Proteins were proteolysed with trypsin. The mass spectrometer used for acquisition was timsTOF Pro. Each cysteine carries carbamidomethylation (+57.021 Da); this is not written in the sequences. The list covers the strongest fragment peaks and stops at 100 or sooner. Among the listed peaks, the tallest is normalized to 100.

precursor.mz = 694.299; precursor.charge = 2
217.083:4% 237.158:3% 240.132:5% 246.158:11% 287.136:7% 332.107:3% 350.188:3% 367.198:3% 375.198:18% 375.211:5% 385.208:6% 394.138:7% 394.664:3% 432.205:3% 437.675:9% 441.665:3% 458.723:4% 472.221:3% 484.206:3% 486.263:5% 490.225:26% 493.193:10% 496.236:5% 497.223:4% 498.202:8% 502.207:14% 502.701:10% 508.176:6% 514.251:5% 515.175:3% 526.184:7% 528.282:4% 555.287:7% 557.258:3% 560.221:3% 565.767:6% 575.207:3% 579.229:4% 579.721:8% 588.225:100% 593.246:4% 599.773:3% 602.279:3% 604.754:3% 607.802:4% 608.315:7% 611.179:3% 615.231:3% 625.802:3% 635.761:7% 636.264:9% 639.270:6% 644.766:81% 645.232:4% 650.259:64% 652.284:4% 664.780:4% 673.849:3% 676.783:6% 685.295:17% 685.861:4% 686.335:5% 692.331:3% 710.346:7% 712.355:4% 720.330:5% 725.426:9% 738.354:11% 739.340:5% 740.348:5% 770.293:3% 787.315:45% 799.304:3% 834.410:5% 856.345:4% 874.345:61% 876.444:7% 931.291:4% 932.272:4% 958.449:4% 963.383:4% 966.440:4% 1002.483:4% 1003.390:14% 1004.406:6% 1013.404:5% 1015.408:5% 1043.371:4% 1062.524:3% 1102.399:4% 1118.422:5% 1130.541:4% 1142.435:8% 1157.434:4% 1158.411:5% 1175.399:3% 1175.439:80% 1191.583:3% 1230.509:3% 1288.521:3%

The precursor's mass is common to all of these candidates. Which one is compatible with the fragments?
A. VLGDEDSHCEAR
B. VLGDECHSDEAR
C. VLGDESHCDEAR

Answer: C
Matches among the b and y ions: 15 for A, 16 for B and 19 for C.

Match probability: 99%
Labelled peaks:
  217.083 int(ES)
  246.158 y2
  332.107 int(DES)
  367.198 b4-H2O
  375.198 y3
  385.208 b4
  437.675 y7++
  472.221 y4-H2O
  490.225 y4
  493.193 y8-H2O++
  496.236 b5-H2O
  498.202 b9-H2O++
  502.207 y8++
  514.251 b5
  588.225 y10++
  635.761 y11-H2O++
  636.264 y11-H2O++ 13C
  644.766 y11++
  650.259 y5
  685.295 precursor-H2O++
  710.346 a7
  720.330 b7-H2O
  738.354 b7
  770.293 y6-NH3
  787.315 y6
  856.345 y7-H2O
  874.345 y7
  1003.390 y8
  1013.404 b9
  1118.422 y9
  1142.435 b10
  1157.434 y10-H2O
  1158.411 y10-NH3
  1175.439 y10
  1288.521 y11